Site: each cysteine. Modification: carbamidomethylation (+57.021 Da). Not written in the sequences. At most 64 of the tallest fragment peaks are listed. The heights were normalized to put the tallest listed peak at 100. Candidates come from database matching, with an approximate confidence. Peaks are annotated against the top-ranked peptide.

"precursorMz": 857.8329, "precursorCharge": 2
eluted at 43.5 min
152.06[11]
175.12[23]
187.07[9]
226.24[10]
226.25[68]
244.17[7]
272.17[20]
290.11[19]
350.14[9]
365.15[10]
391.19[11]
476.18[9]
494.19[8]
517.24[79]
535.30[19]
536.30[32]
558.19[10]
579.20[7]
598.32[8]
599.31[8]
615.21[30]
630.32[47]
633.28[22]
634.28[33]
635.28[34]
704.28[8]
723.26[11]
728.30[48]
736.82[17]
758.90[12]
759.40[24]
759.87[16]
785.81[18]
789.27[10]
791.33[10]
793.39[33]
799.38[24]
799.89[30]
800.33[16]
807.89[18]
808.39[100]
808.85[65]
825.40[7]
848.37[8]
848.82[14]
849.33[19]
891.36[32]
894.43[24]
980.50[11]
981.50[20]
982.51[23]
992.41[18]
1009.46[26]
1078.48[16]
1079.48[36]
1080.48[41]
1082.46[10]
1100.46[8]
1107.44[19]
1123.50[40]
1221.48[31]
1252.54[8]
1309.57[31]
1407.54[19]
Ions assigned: 175.12 y1, 187.07 internal GE, 290.11 b3-H2O, 350.14 internal YGE, 365.15 b4, 391.19 y3, 476.18 b5-H2O, 494.19 b5, 517.24 y5-H3PO4, 558.19 y4, 615.21 y5, 630.32 y6-H3PO4, 704.28 y12++, 723.26 b7, 728.30 y6, 736.82 y13-H3PO4++, 785.81 y13++, 793.39 y7-H3PO4, 808.85 prec-H3PO4++, 891.36 y7, 894.43 y8-H3PO4, 992.41 y8, 1009.46 y9-H3PO4, 1100.46 b10, 1107.44 y9, 1123.50 y10-H3PO4, 1221.48 y10, 1252.54 y11-H3PO4, 1309.57 y12-H3PO4, 1407.54 y12
Proposed peptide: GSYGENDTYLGS[Phospho]SER (fairly confident)
Chemical formula: C67H100N19O32P | Calculated monoisotopic mass: 1713.6519 Da | Stretches of unproven order: G1-S2, S13-E14

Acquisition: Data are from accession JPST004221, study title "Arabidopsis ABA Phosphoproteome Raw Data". The material is from Arabidopsis thaliana. The study tracks how the Arabidopsis phosphoproteome responds to abscisic acid over time in shoots and roots. Two-week-old wild-type Col-0 seedlings were treated with 50 µM ABA for 0, 15, 30 and 90 min, with three independent biological replicates per condition. The sample: strain: Col-0; genotype: wild type; material: shoot; treatment: abscisic acid (ABA); dose: 50 µM; time: 90 min; extract: phosphopeptide enrichment (HAMMOC). Proteins were proteolysed with trypsin. Data were collected with HCD fragmentation on Q Exactive.